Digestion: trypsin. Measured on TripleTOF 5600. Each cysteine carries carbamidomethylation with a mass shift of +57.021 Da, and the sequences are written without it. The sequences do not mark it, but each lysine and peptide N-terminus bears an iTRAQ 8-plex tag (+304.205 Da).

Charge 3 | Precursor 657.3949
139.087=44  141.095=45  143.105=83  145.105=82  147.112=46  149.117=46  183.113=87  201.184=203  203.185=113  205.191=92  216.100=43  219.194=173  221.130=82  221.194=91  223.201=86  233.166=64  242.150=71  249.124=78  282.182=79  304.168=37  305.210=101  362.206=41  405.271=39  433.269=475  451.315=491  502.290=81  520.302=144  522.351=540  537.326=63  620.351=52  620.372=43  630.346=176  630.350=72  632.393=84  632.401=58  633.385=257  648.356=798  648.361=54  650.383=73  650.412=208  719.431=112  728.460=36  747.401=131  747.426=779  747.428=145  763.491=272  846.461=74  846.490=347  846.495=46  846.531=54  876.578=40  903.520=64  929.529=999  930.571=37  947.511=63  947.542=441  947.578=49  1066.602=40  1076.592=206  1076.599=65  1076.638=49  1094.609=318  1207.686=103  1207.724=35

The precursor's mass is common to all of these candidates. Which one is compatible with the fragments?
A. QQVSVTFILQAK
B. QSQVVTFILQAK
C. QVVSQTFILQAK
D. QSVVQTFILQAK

QSQVVTFILQAK, option B. The number of matched b and y ions is 11 for A, 13 for B, 10 for C and 11 for D.

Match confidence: 99%
Interpreted peaks: 242.150 is int LQ; 249.124 is int TF; 305.210 is intact tag; 362.206 is int TFI; 405.271 is a1; 433.269 is b1; 451.315 is y1; 502.290 is b2-H2O; 520.302 is b2; 522.351 is y2; 620.372 is a3; 630.350 is b3-H2O; 632.401 is y3-H2O; 633.385 is y3-NH3; 648.361 is b3; 650.412 is y3; 719.431 is a4; 747.428 is b4; 763.491 is y4; 846.495 is b5; 876.578 is y5; 929.529 is b6-H2O; 947.542 is b6; 1076.599 is b7-H2O; 1094.609 is b7; 1207.686 is b8